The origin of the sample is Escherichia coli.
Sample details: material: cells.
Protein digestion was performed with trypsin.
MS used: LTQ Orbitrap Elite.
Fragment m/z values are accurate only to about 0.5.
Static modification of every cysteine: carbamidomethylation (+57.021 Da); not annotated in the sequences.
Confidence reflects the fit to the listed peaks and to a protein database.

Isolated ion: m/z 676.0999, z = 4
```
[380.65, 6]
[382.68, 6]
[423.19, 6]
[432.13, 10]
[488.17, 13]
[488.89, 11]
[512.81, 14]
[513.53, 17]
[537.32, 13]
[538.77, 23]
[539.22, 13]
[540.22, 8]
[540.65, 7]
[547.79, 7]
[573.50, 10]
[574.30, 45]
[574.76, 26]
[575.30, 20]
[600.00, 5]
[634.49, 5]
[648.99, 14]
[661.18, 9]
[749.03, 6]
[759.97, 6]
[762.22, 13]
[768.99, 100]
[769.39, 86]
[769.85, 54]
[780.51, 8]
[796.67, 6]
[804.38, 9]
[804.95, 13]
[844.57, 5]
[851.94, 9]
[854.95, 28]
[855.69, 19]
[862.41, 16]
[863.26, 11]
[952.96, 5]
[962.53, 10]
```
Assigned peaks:
y14²⁺: 768.99
y5-H2O: 574.30
y16²⁺: 854.95
b7-H2O: 862.41
b6-NH3: 762.22
b7-H2O 13C: 863.26
y15²⁺: 804.38
b3: 423.19
y14-H2O²⁺: 759.97
y7²⁺: 380.65
y11²⁺: 634.49
Possible peptides: {"M[+15.9949]FQQEVTITAPN[+0.9840]GLHTRPAAQFVK": 0.50}
Measured neutral mass: 2700.370 Da